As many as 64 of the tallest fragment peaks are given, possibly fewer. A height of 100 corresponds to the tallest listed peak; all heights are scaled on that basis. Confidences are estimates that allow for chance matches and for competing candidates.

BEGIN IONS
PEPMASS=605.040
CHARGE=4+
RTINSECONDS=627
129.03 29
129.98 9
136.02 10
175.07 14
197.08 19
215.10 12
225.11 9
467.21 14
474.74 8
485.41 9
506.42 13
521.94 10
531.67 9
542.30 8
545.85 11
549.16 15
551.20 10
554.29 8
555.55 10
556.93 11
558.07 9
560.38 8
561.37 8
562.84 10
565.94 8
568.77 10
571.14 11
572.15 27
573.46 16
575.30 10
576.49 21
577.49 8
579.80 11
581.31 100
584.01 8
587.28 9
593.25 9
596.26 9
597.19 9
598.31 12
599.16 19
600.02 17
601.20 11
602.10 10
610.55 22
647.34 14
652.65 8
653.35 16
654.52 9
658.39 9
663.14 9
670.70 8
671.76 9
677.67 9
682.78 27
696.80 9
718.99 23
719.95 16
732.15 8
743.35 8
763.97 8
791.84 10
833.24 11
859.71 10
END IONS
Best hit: ELEAQQHQQQVQHEQMQAAR - 99%
PTMs: none
Elemental formula: C98H157N35O35S
Theoretical neutral mass: 2416.1302 Da
Matched intensity: 8%
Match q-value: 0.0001
Precursor neutral mass: 2416.131 Da
Ion assignments:
| m/z | ion |
|---|---|
| 175.07 | y1 +R |
| 833.24 | y7 |
| 599.16 | y10 2+ +VQH |
| 571.14 | b5 |
| 215.10 | a2 |

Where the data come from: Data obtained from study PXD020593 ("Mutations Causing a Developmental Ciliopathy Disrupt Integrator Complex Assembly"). Species in the dataset: Drosophila melanogaster and Homo sapiens. Cleavage enzyme: trypsin. Analysis was carried out on Orbitrap Fusion. The fragment scans are low resolution (about ±0.5 m/z).